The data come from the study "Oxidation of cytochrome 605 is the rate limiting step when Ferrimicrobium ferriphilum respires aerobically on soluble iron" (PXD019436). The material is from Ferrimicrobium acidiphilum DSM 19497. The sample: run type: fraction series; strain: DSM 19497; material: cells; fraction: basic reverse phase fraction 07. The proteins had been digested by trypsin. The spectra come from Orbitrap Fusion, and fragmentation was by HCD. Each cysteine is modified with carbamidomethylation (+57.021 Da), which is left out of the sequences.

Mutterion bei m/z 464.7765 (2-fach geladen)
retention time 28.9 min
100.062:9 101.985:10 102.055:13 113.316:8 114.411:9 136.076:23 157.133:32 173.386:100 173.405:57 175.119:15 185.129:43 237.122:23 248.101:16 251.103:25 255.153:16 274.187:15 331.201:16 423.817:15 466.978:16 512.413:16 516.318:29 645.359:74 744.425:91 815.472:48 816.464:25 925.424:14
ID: LAVEEIVR
Confidence: 99%
Next best: n/a
Monoisotopic mass: 927.5389 Da | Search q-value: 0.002 | Source protein: Inner membrane metabolite transport protein YdjE (ydjE, A0A0D8FVL2) | Organism: Ferrimicrobium acidiphilum | Measured neutral mass: 927.538 Da
Peak identities: 744.425 y6, 645.359 y5, 815.472 y7, 185.129 b2, 157.133 a2, 516.318 y4, 175.119 y1, 274.187 y2, 102.055 immonium E